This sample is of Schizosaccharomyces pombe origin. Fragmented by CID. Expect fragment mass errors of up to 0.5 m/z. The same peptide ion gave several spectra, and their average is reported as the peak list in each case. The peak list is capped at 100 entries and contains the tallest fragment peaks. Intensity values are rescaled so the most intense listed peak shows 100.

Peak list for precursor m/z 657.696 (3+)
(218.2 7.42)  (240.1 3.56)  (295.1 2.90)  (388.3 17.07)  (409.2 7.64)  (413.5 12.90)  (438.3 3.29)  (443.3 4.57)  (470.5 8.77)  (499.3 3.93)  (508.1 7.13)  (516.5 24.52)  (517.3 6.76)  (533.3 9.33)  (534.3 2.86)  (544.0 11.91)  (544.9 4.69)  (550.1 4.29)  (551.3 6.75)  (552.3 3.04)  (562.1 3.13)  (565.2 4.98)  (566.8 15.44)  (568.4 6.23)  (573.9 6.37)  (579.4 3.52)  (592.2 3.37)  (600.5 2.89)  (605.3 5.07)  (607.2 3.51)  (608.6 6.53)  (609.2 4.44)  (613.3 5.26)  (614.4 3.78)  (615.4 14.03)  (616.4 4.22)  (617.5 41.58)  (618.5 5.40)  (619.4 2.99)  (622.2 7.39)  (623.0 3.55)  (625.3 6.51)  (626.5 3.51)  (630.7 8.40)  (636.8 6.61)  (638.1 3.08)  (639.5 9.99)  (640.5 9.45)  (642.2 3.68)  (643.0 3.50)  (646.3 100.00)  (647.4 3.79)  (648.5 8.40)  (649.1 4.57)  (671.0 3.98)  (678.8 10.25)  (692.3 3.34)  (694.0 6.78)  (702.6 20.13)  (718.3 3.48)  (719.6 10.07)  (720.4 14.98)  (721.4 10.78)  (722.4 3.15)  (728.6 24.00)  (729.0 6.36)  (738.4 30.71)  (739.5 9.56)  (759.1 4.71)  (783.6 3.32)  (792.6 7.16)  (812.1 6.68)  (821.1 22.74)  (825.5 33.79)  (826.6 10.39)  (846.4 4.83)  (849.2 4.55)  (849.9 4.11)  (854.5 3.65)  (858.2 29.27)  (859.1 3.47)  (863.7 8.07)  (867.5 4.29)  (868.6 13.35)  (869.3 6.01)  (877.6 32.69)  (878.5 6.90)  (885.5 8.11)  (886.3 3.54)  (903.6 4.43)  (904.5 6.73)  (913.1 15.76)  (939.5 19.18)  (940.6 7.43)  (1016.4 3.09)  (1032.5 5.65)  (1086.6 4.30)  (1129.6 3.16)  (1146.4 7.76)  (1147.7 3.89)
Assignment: QQPTLGIFM[Oxidation]NPLVQGIAK (99%)
Mods: oxidation on M9; Elemental formula: C89H147N23O25S; Explained intensity: 49%; Protein's organism: Schizosaccharomyces pombe; Order not shown by the fragments: P3-L5, P11-L12, V13-Q14, A17-K18
Matched peaks: y2 218.2, b2-NH3 240.1, y4 388.3, y8^2 413.5, y9^2 470.5, y5-NH3 499.3, y10^2 544.0, b5-NH3 551.3, b5-NH3 13C 552.3, b5 568.4, y6 615.4, y6 13C 616.4, y11^2 617.5, b6 625.3, b12^2 678.8, y13^2 702.6, b13-H2O^2 719.6, b7-H2O 720.4, b13^2 or y7 728.6, b7 738.4, b7 13C 739.5, b15^2 821.1, y8 825.5, y8 13C 826.6, y16^2 858.2, b8-H2O 867.5, b16^2 877.6, b8 885.5, b17^2 or y17-H2O^2 913.1, y9 939.5, y9 13C 940.6, b9 1032.5, y10 1086.6